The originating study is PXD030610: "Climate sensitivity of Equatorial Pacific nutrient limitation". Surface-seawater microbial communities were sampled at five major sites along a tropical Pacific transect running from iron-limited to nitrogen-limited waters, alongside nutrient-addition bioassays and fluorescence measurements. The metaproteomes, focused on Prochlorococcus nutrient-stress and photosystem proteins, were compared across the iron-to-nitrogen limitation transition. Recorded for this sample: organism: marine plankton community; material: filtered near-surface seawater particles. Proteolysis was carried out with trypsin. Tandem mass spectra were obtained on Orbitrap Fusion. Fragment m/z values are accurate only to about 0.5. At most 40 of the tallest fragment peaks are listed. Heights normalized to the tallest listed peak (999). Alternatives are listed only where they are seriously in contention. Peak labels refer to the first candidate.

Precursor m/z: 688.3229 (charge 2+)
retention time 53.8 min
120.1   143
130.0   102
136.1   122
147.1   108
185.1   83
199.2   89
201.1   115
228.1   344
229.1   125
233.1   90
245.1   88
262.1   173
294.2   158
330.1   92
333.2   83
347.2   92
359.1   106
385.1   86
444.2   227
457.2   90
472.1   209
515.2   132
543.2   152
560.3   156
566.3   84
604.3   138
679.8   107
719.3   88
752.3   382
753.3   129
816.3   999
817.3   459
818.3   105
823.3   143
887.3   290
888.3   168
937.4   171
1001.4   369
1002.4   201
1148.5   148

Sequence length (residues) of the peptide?
Number of residues: 12.

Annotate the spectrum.
147.1,y1+
294.2,y2+
457.2,y3+
604.3,y4+
719.3,y5+
816.3,y6+
887.3,y7+
444.2,y7++
1001.4,y8+
1148.5,y9+
228.1,b3+
560.3,b6+
130.0,y1-NH3+
472.1,b5-NH3+
543.2,b6-NH3+
347.2,a4+
120.1,imm. F
136.1,imm. Y
817.3,y6+ isotope
888.3,y7+ isotope
1002.4,y8+ isotope

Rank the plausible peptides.
1. GGLFNAPDFYM[+15.9949]K 99%

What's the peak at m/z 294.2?
m/z 294.2 represents y2+, namely the last 2 residues (MK), charge 1+.

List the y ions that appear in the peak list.
y1, y2, y3, y4, y5, y6, y7, y8 and y9.

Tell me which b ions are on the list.
b3 and b6.

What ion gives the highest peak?
Identity of m/z 816.3: y6+ - the last 6 residues (PDFYMK), charge 1+.